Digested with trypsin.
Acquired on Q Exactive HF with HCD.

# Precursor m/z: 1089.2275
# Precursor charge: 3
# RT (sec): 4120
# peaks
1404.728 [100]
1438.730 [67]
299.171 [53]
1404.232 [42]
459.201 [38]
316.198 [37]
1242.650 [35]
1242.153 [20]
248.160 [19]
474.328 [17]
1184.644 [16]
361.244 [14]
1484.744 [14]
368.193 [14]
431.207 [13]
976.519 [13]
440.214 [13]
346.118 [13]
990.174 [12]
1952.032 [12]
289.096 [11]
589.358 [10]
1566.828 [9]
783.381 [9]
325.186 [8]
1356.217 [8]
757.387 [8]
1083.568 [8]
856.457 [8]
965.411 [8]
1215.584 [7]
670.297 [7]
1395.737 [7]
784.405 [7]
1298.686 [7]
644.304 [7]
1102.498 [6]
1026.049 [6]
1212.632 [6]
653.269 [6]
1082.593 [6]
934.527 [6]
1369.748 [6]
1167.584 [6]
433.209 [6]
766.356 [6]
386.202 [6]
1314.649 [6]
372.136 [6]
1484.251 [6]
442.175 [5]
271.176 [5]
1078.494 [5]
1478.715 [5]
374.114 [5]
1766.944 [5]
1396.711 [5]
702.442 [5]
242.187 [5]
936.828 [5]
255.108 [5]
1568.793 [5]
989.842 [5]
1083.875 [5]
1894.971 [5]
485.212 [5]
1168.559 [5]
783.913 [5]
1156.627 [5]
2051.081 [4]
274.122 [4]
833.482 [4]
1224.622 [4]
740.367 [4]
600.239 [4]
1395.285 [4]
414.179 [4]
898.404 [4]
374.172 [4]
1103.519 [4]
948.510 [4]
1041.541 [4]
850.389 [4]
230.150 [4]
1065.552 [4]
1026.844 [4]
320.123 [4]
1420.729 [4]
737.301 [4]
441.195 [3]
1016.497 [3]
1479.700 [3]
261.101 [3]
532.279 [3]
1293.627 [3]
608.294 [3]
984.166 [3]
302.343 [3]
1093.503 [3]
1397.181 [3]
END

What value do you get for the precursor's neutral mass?
3264.661 Da; that is (m/z − 1.00728) times 3.

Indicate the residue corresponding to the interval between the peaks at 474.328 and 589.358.
The interval measures 115.030 and matches aspartate (D), residue mass 115.027.

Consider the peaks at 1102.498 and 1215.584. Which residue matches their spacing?
Gap: 113.086 | Match: leucine or isoleucine (L/I) | Residue mass: 113.084

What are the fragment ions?
* 248.16 = y_2 +TK
* 361.24 = y_3 +L
* 474.33 = y_4 +I
* 589.36 = y_5 +D
* 702.44 = y_6 +I
* 833.48 = y_7 +M
* 934.53 = y_8 +T
* 1212.63 = y_10 +FM
* 1438.73 = y_12 +PE
* 1566.83 = y_13 +K
* 783.91 = y_13(2+)
* 1766.94 = y_15 +SL
* 1952.03 = y_18 +GGA
* 976.52 = y_18(2+)
* 2051.08 = y_19 +V
* 1026.05 = y_19(2+)
* 1082.59 = y_20(2+) +L
* 1184.64 = y_22(2+) +GF
* 1242.15 = y_23(2+) +D
* 1298.69 = y_24(2+) +I
* 1404.23 = y_26(2+) +PN
* 1484.25 = y_27(2+) +C(+57.02)
* 989.84 = y_27(3+)
* 299.17 = b_3 +LGQ
* 459.20 = b_4 +C(+57.02)
* 670.30 = b_6 +PN
* 783.38 = b_7 +I
* 898.40 = b_8 +D
* 1102.50 = b_10 +GF
* 1215.58 = b_11 +L
* 1314.65 = b_12 +V
* 230.15 = y_2-H2O
* 1420.73 = y_12-H2O
* 1395.74 = y_26-NH3(2+)
* 441.20 = b_4-H2O
* 442.18 = b_4-NH3
* 653.27 = b_6-NH3
* 766.36 = b_7-NH3
* 271.18 = a_3
* 431.21 = a_4
* 242.19 = int(LK)
* 261.10 = int(QC(+57.02)-CO)
* 289.10 = int(QC(+57.02))
* 320.12 = int(DGF)
* 325.19 = int(PNI)
* 346.12 = int(GQC(+57.02))
* 372.14 = int(C(+57.02)PN)
* 374.17 = int(PEF)
* 433.21 = int(IDGF)
* 440.21 = int(PNID)
* 644.30 = int(PNIDGF)
* 737.30 = int(PEFMTM)
* 990.17 = y_27(3+)+i
* 1242.65 = y_23(2+)+i
* 1404.73 = y_26(2+)+i
* 1484.74 = y_27(2+)+i

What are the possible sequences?
LGQC(+57.02)PNIDGFLVGGASLKPEFMTMIDILTK - almost certain, 99%